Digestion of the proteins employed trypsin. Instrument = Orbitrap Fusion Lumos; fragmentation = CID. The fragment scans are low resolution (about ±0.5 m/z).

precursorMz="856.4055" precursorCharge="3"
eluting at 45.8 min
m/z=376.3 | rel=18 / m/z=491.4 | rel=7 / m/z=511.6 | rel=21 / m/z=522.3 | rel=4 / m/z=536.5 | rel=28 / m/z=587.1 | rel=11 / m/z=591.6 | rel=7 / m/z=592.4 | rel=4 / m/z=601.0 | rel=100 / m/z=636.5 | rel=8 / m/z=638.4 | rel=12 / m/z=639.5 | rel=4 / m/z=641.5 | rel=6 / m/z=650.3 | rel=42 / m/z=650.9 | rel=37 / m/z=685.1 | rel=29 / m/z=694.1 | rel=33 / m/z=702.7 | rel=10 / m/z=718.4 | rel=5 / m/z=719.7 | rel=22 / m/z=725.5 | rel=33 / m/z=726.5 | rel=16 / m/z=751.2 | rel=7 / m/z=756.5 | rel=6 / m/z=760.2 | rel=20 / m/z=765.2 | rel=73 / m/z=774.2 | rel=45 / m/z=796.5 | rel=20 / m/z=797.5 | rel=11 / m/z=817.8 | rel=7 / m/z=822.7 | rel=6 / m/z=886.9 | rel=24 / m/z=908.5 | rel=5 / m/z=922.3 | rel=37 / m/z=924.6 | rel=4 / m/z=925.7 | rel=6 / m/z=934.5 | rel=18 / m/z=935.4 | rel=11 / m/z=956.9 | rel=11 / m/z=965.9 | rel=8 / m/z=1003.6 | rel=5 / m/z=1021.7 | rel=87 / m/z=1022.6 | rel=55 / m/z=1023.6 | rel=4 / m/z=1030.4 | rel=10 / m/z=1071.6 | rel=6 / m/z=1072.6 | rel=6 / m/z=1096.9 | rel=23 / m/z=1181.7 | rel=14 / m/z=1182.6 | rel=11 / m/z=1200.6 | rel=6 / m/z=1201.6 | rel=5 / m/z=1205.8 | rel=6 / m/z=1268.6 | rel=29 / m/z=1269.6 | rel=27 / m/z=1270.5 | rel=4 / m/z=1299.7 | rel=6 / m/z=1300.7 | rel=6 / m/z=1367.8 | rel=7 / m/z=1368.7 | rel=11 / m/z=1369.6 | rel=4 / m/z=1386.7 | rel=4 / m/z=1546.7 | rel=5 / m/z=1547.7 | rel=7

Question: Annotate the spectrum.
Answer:
376.3,y1
491.4,y2
638.4,y3
725.5,y4
796.5,y5
924.6,y6
1021.7,y7
511.6,y7^2+
1181.7,y8
1268.6,y9
1367.8,y10
925.7,y14^2+
718.4,b4
934.5,b6
1071.6,b7
536.5,b7^2+
1200.6,b8
601.0,b8^2+
1299.7,b9
650.3,b9^2+
1386.7,b10
694.1,b10^2+
1546.7,b11
774.2,b11^2+
822.7,b12^2+
886.9,b13^2+
922.3,b14^2+
965.9,b15^2+
1096.9,b17^2+
1003.6,y7-H2O
641.5,b9-H2O^2+
1368.7,b10-H2O
956.9,b15-H2O^2+ or b15-NH3^2+
1030.4,b16-H2O^2+ or b16-NH3^2+
639.5,y3 13C
726.5,y4 13C
797.5,y5 13C
935.4,b6 13C
1022.6,y7 13C
1182.6,y8 13C
1201.6,b8 13C
1269.6,y9 13C
1300.7,b9 13C
1369.6,b10-H2O 13C

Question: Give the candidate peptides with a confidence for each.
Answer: (tmt)-TEEESEHEVSC(cam)PQASFDK(tmt)
Assignment confidence: very strong, 99%

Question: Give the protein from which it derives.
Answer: DNA endonuclease RBBP8 (RBBP8, Q99708), residues 450 to 467.

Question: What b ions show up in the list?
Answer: b4, b6, b7, b8, b9, b10, b11, b12, b13, b14, b15 and b17.

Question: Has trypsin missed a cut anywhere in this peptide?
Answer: Missed cleavages: none.